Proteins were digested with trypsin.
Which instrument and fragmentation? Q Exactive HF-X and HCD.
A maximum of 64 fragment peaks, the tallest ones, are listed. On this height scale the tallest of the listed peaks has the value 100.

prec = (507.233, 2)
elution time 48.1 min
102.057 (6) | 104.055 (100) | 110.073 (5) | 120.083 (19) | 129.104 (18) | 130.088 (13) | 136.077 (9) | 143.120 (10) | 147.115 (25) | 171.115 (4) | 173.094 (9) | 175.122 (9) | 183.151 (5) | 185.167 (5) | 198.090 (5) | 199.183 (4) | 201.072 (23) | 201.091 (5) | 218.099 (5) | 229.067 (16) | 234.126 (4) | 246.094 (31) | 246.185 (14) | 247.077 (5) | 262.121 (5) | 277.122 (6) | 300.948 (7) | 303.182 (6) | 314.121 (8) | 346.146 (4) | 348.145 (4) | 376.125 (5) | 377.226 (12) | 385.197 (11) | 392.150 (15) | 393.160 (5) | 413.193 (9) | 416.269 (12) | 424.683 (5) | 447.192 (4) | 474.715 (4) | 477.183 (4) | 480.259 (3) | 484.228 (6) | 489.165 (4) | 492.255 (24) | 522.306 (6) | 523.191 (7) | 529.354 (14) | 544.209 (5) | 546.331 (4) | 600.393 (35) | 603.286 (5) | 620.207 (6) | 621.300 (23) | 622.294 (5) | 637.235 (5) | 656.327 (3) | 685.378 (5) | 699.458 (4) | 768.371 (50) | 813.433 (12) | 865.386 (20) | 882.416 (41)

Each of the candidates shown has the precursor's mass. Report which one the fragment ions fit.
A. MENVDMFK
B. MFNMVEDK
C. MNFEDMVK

The answer is C. Matched b and y ions per candidate: 2 for A, 4 for B and 10 for C.

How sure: confident, 99%
Fragment assignments: imm(M) 104.055, y(6) 768.371, y(7) 882.416, b(2) 246.094, y(1) 147.115, y(4) 492.255, y(5) 621.300, y(7)-17 865.386, imm(F) 120.083, y(1)-18 129.104, b(2)-17 229.067, int(FED) 392.150, y(2) 246.185, y(1)-17 130.088, y(3) 377.226, int(FEDM) 523.191, b(5)-17 620.207, int(FE) 277.122, imm(E) 102.057, a(2) 218.099, int(NF) 262.121, int(EDM) 376.125, b(5) 637.235, b(3) 393.160, y(5)-18 603.286, int(DM) 247.077, int(DMV) 346.146, int(NF-28) 234.126